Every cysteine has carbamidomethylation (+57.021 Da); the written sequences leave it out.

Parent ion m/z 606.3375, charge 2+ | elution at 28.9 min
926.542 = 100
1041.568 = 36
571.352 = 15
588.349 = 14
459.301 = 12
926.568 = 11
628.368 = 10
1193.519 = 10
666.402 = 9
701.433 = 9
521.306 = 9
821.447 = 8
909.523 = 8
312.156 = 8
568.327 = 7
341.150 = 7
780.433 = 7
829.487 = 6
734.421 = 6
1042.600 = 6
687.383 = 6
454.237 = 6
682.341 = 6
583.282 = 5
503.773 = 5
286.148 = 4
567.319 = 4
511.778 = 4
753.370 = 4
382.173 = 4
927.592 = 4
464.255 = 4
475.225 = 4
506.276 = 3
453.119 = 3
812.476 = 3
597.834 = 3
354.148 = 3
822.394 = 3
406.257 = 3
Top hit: AVDPQLEVVNK
Confidence in the match: fairly high, 90%
Modifications: none | Error: +3.9 ppm | Intensity explained: 54%
Marked peaks: 926.542 (y8); 1041.568 (y9); 588.349 (y5); 459.301 (y4); 701.433 (y6); 909.523 (y8-17); 341.150 (internal DPQ); 829.487 (y7); 454.237 (internal DPQL); 567.319 (internal PQLEV); 597.834 (prec-17^2+)

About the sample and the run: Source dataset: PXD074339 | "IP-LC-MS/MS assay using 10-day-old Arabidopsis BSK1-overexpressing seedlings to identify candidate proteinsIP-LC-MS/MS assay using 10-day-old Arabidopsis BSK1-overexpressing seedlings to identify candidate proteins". Species: Arabidopsis thaliana. Recorded for this sample: material: seedlings; time: 10 days; extract: anti-GFP immunoprecipitation. Digest: trypsin. Instrument and fragmentation method: timsTOF Pro, CID.